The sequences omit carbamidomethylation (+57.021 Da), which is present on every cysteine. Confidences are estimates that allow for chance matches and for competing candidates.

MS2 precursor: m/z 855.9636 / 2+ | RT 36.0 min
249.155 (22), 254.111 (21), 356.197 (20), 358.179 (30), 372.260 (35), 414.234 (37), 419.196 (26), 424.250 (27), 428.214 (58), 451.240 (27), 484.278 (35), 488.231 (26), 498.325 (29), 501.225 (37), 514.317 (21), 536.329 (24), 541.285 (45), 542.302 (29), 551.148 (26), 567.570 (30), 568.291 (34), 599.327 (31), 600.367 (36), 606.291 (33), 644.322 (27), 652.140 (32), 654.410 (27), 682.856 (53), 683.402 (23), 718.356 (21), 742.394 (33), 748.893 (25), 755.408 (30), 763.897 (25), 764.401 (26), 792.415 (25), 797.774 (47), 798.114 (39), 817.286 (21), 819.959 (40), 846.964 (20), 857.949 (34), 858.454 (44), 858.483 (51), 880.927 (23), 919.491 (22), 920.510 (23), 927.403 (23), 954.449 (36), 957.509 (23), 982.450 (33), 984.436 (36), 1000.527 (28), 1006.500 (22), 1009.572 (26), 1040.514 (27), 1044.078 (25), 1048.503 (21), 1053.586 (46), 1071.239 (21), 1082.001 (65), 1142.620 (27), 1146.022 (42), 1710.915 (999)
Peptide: AIQDLLGHASLSTTQR 90%
PTMs: none
Precursor mass error: +3.9 ppm
Bonds covered: 4 of 15
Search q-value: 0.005
Protein match: Tyrosine recombinase XerC (xerC, A0A0H3C5N6)
Protein positions: 269-284
Organism: Caulobacter vibrioides
Precursor neutral mass: 1709.913 Da
Peaks accounted for: 1710.915 precursor, 428.214 b4, 1000.527 y9, 1040.514 y10-17, 451.240 b9-18^2+, 764.401 y14^2+ M+1, 763.897 y14^2+, 792.415 y7, 919.491 b9, 846.964 precursor-18^2+

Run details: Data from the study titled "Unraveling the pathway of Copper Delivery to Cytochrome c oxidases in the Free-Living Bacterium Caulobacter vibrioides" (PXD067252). The origin of the sample is Caulobacter vibrioides NA1000. Sample conditions: strain: NA1000; material: whole cells. The digestion used trypsin. The spectra were recorded on timsTOF Pro.